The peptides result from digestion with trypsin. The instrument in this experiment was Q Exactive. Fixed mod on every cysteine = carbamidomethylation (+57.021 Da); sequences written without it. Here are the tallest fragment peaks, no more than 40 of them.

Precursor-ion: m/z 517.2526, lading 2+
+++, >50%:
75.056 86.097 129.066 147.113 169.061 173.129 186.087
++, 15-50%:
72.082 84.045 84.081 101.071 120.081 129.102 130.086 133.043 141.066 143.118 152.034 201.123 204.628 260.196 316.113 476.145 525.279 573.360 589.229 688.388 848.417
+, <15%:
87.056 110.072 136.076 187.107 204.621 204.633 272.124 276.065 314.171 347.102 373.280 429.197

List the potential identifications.
GQCDAELIK, probability 99%

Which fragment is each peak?
y1	147.113
y2	260.196
y3	373.280
y5	573.360
y6	688.388
y7	848.417
b2	186.087
y1-H2O	129.102
y1-NH3	130.086
b2-NH3	169.061
int(AEL)	314.171
int(DAE)	316.113
int(CDA)	347.102
int(DAEL)	429.197
int(CDAE)	476.145
E-H2O immonium	84.045
K-NH3 immonium	84.081
L/I immonium	86.097
Q immonium	101.071
C(cam) immonium	133.043

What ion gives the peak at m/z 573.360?
m/z 573.360 is assigned as y5, that is, the last 5 residues (AELIK), charge 1+.